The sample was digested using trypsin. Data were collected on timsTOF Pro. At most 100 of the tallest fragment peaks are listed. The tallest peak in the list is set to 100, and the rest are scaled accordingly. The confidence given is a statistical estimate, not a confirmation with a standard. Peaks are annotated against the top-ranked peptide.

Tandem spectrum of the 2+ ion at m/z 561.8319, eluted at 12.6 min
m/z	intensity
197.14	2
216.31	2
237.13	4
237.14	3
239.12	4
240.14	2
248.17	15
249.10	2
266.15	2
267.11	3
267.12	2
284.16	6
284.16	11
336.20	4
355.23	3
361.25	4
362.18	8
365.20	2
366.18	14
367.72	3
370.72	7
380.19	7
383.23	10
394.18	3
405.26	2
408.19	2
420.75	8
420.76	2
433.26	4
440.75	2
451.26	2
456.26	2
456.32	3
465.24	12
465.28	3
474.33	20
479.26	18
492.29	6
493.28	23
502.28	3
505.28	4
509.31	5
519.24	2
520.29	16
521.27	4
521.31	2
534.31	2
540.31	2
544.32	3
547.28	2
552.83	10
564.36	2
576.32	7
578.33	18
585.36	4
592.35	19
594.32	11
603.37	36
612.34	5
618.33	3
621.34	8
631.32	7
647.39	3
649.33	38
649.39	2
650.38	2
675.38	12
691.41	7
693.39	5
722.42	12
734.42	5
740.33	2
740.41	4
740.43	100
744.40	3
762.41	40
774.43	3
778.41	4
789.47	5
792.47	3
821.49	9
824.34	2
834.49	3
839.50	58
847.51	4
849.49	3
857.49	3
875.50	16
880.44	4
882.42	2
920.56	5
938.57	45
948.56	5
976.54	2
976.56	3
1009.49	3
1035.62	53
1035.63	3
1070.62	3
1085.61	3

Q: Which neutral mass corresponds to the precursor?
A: From (m/z − 1.00728) × 2 we get 1121.649 Da.

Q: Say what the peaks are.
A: b3-18 = 266.15, b3 = 284.16, VVH internal = 336.20, y3 = 361.25, VHE internal = 366.18, y6(2+) = 370.72, b4 = 383.23, PVVH internal = 433.26, y4-18 = 456.32, VVHE internal = 465.24, y4 = 474.33, VHEI internal = 479.26, a5 = 492.29, HEIL internal = 493.28, b5-18 = 502.28, y9-18(2+) = 509.31, b5 = 520.29, prec-18(2+) = 552.83, y5-18 = 585.36, y5 = 603.37, a6 = 621.34, b6-18 = 631.32, b6 = 649.33, PVVHEI internal = 675.38, y6-18 = 722.42, a7 = 734.42, y6 = 740.43, b7-18 = 744.40, b7 = 762.41, y7-18 = 821.49, y7 = 839.50, a8 = 847.51, b8-18 = 857.49, b8 = 875.50, y8-18 = 920.56, y8 = 938.57, a9 = 948.56, b9 = 976.54, y9 = 1035.62

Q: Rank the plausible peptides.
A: SPVVHEILTK (confidence 0.99)

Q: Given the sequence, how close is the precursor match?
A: By calculation the m/z is 561.8295, which means an error of +4.3 ppm.

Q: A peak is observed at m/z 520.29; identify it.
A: Peak at m/z 520.29, assigned b5: the first 5 residues (SPVVH), charge 1+.

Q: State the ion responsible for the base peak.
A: m/z 740.43 is identified as y6, representing the last 6 residues (HEILTK), charge 1+.

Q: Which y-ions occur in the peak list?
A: y3, y4, y5, y6, y7, y8 and y9.